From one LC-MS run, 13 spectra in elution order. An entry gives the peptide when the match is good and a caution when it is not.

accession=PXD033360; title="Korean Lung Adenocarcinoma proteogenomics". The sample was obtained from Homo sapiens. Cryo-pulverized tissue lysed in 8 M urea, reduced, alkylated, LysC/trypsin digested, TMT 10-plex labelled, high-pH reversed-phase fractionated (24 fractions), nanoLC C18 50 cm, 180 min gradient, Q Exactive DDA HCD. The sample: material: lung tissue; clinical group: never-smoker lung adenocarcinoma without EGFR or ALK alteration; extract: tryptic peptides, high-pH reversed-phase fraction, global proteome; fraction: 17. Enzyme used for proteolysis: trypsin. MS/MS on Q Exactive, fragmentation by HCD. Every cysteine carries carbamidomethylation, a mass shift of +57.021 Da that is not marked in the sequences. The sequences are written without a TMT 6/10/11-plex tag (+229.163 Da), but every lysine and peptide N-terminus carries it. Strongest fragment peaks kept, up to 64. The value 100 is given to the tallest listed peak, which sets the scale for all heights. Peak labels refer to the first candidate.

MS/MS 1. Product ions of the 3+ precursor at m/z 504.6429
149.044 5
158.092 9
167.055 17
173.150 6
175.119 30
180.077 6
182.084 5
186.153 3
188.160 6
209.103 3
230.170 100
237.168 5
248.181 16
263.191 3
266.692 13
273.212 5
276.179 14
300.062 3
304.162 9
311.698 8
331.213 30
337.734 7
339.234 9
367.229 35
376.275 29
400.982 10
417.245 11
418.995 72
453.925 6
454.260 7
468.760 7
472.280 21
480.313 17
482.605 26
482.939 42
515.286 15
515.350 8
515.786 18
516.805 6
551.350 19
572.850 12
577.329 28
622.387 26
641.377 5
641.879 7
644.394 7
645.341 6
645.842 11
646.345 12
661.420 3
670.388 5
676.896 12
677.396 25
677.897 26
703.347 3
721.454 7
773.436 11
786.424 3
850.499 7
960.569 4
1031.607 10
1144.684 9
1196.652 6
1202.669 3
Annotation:
tag ion: 230.170
y2++: 266.692
b3++: 276.179
b4++: 311.698
y3++: 331.213
a1: 339.234
b1: 367.229
y1: 376.275
b2: 480.313
y2-NH3: 515.350
b3: 551.350
y8++: 572.850
b4: 622.387
y3-NH3: 644.394
y3: 661.420
b5: 721.454
y4-NH3: 773.436
b6: 850.499
y6: 960.569
y7: 1031.607
y8: 1144.684
Sequences that fit: {"HLAAVEERK as its M+1 isotope": "99%"}
Observed mass: 1510.907 Da (M+1 peak)

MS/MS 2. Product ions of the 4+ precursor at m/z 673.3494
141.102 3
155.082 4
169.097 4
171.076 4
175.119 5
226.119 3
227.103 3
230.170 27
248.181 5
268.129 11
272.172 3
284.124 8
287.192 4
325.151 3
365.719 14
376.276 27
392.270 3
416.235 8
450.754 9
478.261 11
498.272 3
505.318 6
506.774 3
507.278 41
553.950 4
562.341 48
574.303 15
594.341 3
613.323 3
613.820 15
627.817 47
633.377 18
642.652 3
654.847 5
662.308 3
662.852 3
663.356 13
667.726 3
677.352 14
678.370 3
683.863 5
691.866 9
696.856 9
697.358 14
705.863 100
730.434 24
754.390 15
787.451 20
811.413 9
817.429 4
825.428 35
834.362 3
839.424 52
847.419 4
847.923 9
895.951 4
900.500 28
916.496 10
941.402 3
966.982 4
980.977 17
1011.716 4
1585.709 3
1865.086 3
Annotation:
int. PA-CO: 141.102
int. GP: 155.082
int. PA: 169.097
int. P(+15.99)G: 171.076
int. GPA: 226.119
int. P(+15.99)P(+15.99): 227.103
tag ion: 230.170
int. GPP(+15.99): 268.129
int. P(+15.99)GP(+15.99): 284.124
b1: 287.192
int. GPP(+15.99)G: 325.151
y5++: 365.719
y1: 376.276
b2: 416.235
y7++: 450.754
b8++: 478.261
y8-H2O++: 498.272
y2: 505.318
y8++: 507.278
y3: 562.341
b4: 574.303
b11++: 627.817
y4: 633.377
b12++: 677.352
b13-H2O++: 696.856
b13-H2O++ isotope: 697.358
b13++: 705.863
y5: 730.434
b14++: 754.390
y6: 787.451
b16++: 839.424
b17++: 895.951
y7: 900.500
b19++: 980.977
Sequences that fit: {"GETGPAGRP(+15.99)GEVGPP(+15.99)GP(+15.99)P(+15.99)GPAGEK": "70%"}
Observed mass: 2689.368 Da

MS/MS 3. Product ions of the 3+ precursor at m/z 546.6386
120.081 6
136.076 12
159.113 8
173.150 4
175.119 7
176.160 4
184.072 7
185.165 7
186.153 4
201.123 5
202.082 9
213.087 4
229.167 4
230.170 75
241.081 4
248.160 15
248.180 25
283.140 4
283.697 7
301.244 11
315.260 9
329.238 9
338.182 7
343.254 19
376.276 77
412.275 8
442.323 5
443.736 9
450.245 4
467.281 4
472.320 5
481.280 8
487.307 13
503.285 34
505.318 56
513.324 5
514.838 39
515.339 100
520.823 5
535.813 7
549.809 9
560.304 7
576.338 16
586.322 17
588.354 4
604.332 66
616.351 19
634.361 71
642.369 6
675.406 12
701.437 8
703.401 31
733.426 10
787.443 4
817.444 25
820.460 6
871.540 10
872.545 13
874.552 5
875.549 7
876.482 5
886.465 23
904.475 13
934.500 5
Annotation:
int. NS-H2O: 184.072
int. TV: 201.123
int. NS: 202.082
tag ion: 230.170
a1: 315.260
b1: 343.254
y1: 376.276
y2-H2O: 487.307
b2: 503.285
y2: 505.318
a3: 576.338
b3-H2O: 586.322
b3: 604.332
y3-H2O: 616.351
y3: 634.361
a4: 675.406
b4: 703.401
y4: 733.426
b5: 817.444
y5: 820.460
a6: 876.482
b6-H2O: 886.465
b6: 904.475
y6: 934.500
Sequences that fit: {"LCTVNSVEEK as its M+1 isotope": "99%"}
Observed mass: 1636.894 Da (M+1 peak)

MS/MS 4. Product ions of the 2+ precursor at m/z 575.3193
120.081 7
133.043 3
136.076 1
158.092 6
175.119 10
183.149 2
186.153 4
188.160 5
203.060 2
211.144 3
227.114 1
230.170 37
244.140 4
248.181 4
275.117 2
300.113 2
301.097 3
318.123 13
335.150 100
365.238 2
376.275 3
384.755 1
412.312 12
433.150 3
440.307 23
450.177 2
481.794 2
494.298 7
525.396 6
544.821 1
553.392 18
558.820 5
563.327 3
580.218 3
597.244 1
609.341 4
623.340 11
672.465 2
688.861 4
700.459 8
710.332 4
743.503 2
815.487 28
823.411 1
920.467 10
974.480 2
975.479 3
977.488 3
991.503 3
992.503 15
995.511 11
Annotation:
Imm-F: 120.081
Imm-C(cam): 133.043
y1-NH3: 158.092
y1: 175.119
tag ion: 230.170
y2-NH3: 318.123
y2: 335.150
a2: 412.312
y3-NH3: 433.150
b2: 440.307
y3: 450.177
a3: 525.396
b3: 553.392
y4-NH3: 580.218
y4: 597.244
a4: 672.465
b4: 700.459
y5: 710.332
b5: 815.487
y6: 823.411
Sequences that fit: {"PIIFDCR": "99%"}
Precursor mass error: +2.2 ppm | Observed mass: 1148.624 Da

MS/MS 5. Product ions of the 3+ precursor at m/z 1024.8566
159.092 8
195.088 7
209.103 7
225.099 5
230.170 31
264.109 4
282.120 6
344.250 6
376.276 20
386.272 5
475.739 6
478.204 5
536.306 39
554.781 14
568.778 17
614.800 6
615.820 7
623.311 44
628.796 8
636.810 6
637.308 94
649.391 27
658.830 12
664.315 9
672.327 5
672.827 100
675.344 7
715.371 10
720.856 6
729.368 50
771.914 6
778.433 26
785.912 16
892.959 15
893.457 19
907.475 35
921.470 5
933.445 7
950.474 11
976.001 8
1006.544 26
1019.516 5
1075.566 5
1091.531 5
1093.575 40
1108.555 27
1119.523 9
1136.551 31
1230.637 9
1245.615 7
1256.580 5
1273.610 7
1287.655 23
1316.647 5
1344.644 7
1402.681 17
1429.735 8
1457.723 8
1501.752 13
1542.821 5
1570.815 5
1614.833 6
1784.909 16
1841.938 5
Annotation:
Imm-W: 159.092
int. GH: 195.088
int. HA: 209.103
int. HS: 225.099
tag ion: 230.170
int. GHS-H2O: 264.109
int. GHS: 282.120
y1: 376.276
b1: 386.272
b6++: 475.739
y2: 536.306
b7++: 568.778
y8++: 615.820
b8-NH3++: 628.796
b8++: 637.308
y3: 649.391
b9-NH3++: 664.315
b9++: 672.827
b3: 675.344
b10-NH3++: 720.856
b10++: 729.368
y4: 778.433
b11++: 785.912
b13++: 892.959
b5: 893.457
y5: 907.475
b14++: 921.470
b6-NH3: 933.445
b6: 950.474
y6: 1006.544
y7-H2O: 1075.566
y7: 1093.575
a7: 1108.555
b7-NH3: 1119.523
b7: 1136.551
y8: 1230.637
a8: 1245.615
b8-NH3: 1256.580
b8: 1273.610
y9: 1287.655
a9: 1316.647
b9: 1344.644
y10: 1402.681
a10: 1429.735
b10: 1457.723
y11: 1501.752
a11: 1542.821
b11: 1570.815
y12: 1614.833
b13: 1784.909
b14: 1841.938
Sequences that fit: {"RCEAFGWHAIIVDGHSVEELCK as its M+1 isotope": "99%"}
Observed mass: 3071.548 Da (M+1 peak)

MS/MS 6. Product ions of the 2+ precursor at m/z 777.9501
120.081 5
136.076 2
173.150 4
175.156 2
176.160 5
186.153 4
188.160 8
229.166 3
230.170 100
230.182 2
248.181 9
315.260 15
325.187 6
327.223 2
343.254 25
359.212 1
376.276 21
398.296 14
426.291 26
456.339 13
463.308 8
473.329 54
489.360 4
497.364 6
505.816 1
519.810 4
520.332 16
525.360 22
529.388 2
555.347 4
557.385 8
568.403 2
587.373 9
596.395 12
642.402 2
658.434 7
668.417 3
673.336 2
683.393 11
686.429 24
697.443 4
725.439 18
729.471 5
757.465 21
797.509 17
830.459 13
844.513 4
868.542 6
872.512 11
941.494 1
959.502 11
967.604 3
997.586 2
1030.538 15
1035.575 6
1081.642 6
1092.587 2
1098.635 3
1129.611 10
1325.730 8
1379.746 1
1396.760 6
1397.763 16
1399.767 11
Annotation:
Imm-F: 120.081
Imm-Y: 136.076
tag ion: 230.170
b1: 327.223
y1: 376.276
a2: 398.296
b2: 426.291
y2: 463.308
a3: 497.364
y3: 520.332
b3: 525.360
a4: 568.403
b4: 596.395
y4: 683.393
a5: 697.443
b5: 725.439
y5: 830.459
a6: 844.513
b6: 872.512
y6-H2O: 941.494
y6: 959.502
y7: 1030.538
b7: 1035.575
b8: 1092.587
y8: 1129.611
Sequences that fit: {"PVVAEFYGSK": "99%"}
Precursor mass error: -0.2 ppm | Observed mass: 1553.886 Da

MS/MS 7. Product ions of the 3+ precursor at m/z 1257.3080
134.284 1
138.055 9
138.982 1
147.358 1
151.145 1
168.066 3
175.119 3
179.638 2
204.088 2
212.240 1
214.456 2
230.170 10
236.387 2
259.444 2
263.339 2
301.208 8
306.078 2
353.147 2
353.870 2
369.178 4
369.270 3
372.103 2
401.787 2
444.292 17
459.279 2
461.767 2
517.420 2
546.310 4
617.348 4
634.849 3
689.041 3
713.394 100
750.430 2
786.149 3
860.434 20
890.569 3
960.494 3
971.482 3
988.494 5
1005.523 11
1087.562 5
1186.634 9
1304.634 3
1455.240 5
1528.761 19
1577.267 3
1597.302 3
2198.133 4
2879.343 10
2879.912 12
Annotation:
y1: 175.119
tag ion: 230.170
b1: 301.208
int. PGDV: 369.178
y4: 444.292
b3: 459.279
b4: 546.310
b5: 617.348
y7: 713.394
b7: 860.434
a9: 960.494
b9: 988.494
b19++: 1005.523
b10: 1087.562
b11: 1186.634
y29++: 1455.240
b29++: 1528.761
b31-NH3++: 1597.302
Sequences that fit: {"ATGSAQDGAVVTPSRPLGDTLTVSEAETDPGDVLGR as its M+1 isotope": "90%"}
Observed mass: 3768.902 Da (M+1 peak)

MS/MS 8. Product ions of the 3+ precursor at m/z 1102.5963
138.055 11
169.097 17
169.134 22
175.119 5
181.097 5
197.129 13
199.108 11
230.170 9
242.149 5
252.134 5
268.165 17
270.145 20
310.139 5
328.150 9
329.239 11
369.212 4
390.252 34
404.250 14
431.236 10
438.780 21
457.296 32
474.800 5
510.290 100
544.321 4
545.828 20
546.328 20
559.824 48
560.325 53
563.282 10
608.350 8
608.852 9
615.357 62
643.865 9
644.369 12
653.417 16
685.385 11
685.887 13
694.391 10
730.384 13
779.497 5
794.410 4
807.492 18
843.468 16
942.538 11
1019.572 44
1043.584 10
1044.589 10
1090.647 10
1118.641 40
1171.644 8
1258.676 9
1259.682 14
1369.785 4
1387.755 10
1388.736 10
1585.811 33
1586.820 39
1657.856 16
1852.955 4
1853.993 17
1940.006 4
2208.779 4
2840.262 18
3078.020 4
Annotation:
y1: 175.119
tag ion: 230.170
int. PAT-H2O: 252.134
int. VPA: 268.165
int. PAT: 270.145
int. PTE-H2O: 310.139
int. PTE: 328.150
b1: 329.239
int. VPAT: 369.212
y3: 431.236
b2: 457.296
y4: 544.321
y5: 615.357
b4: 653.417
y6: 730.384
b6-CH4SO: 807.492
y7: 843.468
y8: 942.538
b8-CH4SO: 1019.572
y9: 1043.584
y9 isotope: 1044.589
b9-CH4SO: 1118.641
y10: 1171.644
y11: 1258.676
y11 isotope: 1259.682
y14: 1585.811
y14 isotope: 1586.820
Sequences that fit: {"VQPVM(+15.99)APDVPATPVAPTESQTVLDALQQR as its M+2 isotope": "80%"}
Observed mass: 3304.767 Da (M+2 peak)

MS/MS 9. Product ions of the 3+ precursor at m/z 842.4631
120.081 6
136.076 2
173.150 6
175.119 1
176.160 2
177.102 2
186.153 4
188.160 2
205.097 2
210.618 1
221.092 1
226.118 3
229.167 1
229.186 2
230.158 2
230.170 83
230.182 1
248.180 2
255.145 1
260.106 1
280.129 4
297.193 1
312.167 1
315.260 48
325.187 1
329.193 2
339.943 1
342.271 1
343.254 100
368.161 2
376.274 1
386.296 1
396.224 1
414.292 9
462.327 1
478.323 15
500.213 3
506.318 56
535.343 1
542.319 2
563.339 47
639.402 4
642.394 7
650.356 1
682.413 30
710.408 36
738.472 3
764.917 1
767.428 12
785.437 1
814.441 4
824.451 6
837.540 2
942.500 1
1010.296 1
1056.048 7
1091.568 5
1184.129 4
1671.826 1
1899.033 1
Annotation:
y1: 175.119
int. APG: 226.118
tag ion: 230.170
y2-NH3: 255.145
y3-NH3: 312.167
a1: 315.260
int. PGAV: 325.187
y3: 329.193
b1: 343.254
a2: 386.296
b2: 414.292
y10++: 542.319
b5: 639.402
y6: 642.394
y12++: 650.356
b6: 738.472
y8: 814.441
b7: 837.540
y20++: 1056.048
y21++: 1091.568
Sequences that fit: {"IAPGAVVCVESEIRGDVTIGPR as its M+1 isotope": "99%"}
Observed mass: 2524.367 Da (M+1 peak)

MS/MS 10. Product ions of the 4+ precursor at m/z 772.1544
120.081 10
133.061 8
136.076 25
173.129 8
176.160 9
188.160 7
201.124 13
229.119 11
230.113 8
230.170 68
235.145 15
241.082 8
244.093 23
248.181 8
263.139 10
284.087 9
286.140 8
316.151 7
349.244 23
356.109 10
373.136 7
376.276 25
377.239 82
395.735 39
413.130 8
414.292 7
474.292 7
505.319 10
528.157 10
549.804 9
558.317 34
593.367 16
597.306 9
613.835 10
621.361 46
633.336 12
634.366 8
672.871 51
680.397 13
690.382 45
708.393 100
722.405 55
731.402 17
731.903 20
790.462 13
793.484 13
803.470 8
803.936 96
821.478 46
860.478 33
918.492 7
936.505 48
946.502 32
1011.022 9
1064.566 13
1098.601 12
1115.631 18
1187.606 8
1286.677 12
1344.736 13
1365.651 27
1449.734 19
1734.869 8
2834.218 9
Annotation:
Imm-F: 120.081
Imm-Y: 136.076
int. SI-CO: 173.129
int. SI: 201.124
int. ID: 229.119
int. TQ: 230.113
tag ion: 230.170
int. YV-CO: 235.145
int. DQ: 244.093
int. YV: 263.139
int. GDI: 286.140
int. SID: 316.151
a1: 349.244
int. DQE: 373.136
y1: 376.276
b1: 377.239
y4++: 395.735
b2: 474.292
y2: 505.319
y7-NH3++: 549.804
y7++: 558.317
a3: 593.367
y8-NH3++: 613.835
b3: 621.361
y3: 634.366
y9++: 672.871
a4: 680.397
b4-H2O: 690.382
b4: 708.393
y10++: 722.405
y4: 790.462
a5: 793.484
b5-H2O: 803.470
y11++: 803.936
b5: 821.478
y12++: 860.478
b6-H2O: 918.492
b6: 936.505
y14++: 946.502
y15++: 1011.022
b7: 1064.566
y7-NH3: 1098.601
y7: 1115.631
y9: 1344.736
b10: 1365.651
Sequences that fit: {"FPFSIDQEGDIYVTQPLDREEK as its M+1 isotope": "99%"}
Observed mass: 3084.588 Da (M+1 peak)

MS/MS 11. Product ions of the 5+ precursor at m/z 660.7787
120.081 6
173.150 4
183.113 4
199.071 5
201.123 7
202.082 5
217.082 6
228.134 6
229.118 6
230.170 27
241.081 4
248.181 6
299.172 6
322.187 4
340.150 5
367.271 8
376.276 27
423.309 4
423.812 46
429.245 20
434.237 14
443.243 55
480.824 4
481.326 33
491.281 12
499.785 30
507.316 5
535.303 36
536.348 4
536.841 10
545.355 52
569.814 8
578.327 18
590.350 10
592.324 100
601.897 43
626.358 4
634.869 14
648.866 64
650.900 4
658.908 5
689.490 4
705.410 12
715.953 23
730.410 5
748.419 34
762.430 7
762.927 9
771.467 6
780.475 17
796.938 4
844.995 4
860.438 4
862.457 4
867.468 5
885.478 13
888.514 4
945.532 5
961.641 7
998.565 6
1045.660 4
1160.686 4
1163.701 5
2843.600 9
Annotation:
Imm-F: 120.081
int. SE-H2O: 199.071
int. LD-CO: 201.123
int. NS: 202.082
int. SE: 217.082
int. NI: 228.134
int. LD: 229.118
tag ion: 230.170
int. IAN: 299.172
int. HIA: 322.187
y2++: 367.271
y1: 376.276
y3++: 423.812
b6-H2O++: 434.237
b6++: 443.243
y4++: 481.326
b2: 491.281
b7++: 499.785
b8++: 535.303
y5-H2O++: 536.348
y5-NH3++: 536.841
y5++: 545.355
b3: 590.350
b9++: 592.324
y6++: 601.897
b10++: 648.866
y7-NH3++: 650.900
b11++: 705.410
y8++: 715.953
b5-H2O: 730.410
b5: 748.419
b12++: 762.430
b12++ isotope: 762.927
y9-H2O++: 771.467
y9++: 780.475
b13-H2O++: 796.938
y10++: 844.995
b6-H2O: 867.468
b6: 885.478
y11++: 888.514
y12++: 945.532
y4: 961.641
b7: 998.565
Sequences that fit: {"NFVASHIANILNSEELDIQDLKK as its M+1 isotope": "99%"}
Observed mass: 3298.857 Da (M+1 peak)

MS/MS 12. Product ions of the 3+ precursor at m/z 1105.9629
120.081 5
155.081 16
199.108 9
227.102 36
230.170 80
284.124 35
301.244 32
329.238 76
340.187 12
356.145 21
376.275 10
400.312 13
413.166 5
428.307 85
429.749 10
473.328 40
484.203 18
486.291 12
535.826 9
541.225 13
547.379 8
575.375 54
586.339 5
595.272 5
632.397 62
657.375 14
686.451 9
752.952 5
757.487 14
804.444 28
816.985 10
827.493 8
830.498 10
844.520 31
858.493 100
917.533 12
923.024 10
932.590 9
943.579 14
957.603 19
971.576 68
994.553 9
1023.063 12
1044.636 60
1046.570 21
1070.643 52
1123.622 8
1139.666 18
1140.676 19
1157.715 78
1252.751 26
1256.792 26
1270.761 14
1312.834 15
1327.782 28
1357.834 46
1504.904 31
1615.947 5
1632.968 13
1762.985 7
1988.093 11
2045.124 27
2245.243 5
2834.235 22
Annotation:
Imm-F: 120.081
int. GP: 155.081
int. PE-CO: 199.108
int. PE: 227.102
tag ion: 230.170
int. GPE: 284.124
a1: 301.244
b1: 329.238
int. PEL: 340.187
int. PEE: 356.145
y1: 376.275
a2: 400.312
int. GPEE: 413.166
b2: 428.307
y2: 473.328
int. PEEQ: 484.203
a3: 547.379
b3: 575.375
b4: 632.397
y4: 686.451
y12++: 752.952
y5: 757.487
y13++: 816.985
y6-NH3: 827.493
a6: 830.498
y6: 844.520
b6: 858.493
a7: 943.579
y7: 957.603
b7: 971.576
y16++: 994.553
y17++: 1023.063
y8: 1044.636
b8: 1070.643
b9-H2O: 1139.666
b9-H2O isotope: 1140.676
y9: 1157.715
b10-H2O: 1252.751
y10: 1256.792
b10: 1270.761
b11: 1327.782
y11: 1357.834
y12: 1504.904
y13-NH3: 1615.947
y13: 1632.968
y16: 1988.093
y17: 2045.124
y19: 2245.243
Sequences that fit: {"VVFGPELVSLGPEEQFTVLSLSAGRPK as its M+1 isotope": "99%"}
Observed mass: 3314.867 Da (M+1 peak)

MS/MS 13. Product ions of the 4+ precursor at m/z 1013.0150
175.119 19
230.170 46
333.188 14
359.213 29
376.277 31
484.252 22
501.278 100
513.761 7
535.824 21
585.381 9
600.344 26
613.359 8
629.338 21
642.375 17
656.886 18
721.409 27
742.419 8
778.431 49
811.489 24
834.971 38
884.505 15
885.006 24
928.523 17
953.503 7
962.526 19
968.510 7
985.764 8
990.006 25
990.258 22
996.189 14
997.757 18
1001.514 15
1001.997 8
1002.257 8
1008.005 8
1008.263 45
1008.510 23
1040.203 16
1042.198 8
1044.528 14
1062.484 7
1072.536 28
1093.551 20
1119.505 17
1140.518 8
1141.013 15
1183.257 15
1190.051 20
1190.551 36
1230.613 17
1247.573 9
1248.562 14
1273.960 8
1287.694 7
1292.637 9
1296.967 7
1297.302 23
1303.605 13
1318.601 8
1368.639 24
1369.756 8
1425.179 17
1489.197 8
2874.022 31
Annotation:
y1: 175.119
tag ion: 230.170
y3: 333.188
b1: 359.213
y5-NH3: 484.252
y5: 501.278
b7++: 535.824
b3: 585.381
b8++: 600.344
y6: 629.338
b9++: 656.886
b10++: 721.409
y7: 742.419
b11++: 778.431
b5-NH3: 811.489
b12++: 834.971
b13++: 884.505
b13++ isotope: 885.006
b15-H2O++: 962.526
parent-H2O++++: 1008.005
parent-NH3++++: 1008.263
parent-NH3++++ isotope: 1008.510
y9: 1062.484
y10: 1119.505
y21++: 1140.518
y21++ isotope: 1141.013
y22++: 1190.051
y11: 1190.551
y12: 1247.573
y24++: 1303.605
y13: 1318.601
y27++: 1489.197
Sequences that fit: {"ELLSRLEELENLVSSLREQCTAGAGCCLQPATGR as its M+2 isotope": "99%"}
Observed mass: 4048.031 Da (M+2 peak)